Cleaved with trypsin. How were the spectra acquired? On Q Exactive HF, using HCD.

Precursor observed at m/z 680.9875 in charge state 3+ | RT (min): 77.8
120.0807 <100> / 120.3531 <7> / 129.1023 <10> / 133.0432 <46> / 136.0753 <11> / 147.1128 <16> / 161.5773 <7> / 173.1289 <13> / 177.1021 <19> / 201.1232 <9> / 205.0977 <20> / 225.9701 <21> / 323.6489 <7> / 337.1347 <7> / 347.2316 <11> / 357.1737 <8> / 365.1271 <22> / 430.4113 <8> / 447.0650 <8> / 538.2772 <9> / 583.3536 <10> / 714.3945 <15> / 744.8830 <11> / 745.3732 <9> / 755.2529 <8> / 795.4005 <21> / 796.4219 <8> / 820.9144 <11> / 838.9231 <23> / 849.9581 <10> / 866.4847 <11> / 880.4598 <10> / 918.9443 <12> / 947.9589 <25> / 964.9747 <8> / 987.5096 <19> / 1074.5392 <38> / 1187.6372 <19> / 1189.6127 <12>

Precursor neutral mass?
First m/z − 1.00728, then × 3: 2039.941 Da.

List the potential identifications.
FGC[Carbamidomethyl]STSDVLSC[Carbamidomethyl]IMHVISK
Estimated confidence: 99%

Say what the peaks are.
m/z 120.08: imm. F
m/z 129.10: y1-H2O
m/z 133.04: imm. C(cam)
m/z 147.11: y1
m/z 173.13: int(LS-CO)
m/z 177.10: a2
m/z 201.12: int(LS)
m/z 205.10: b2
m/z 337.13: a3
m/z 347.23: y3
m/z 365.13: b3
m/z 583.35: y5
m/z 714.39: y6
m/z 744.88: y13 2+
m/z 755.25: b7
m/z 795.40: y14 2+
m/z 838.92: y15 2+
m/z 918.94: y16 2+
m/z 987.51: y8
m/z 1074.54: y9
m/z 1187.64: y10

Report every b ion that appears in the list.
b2, b3 and b7.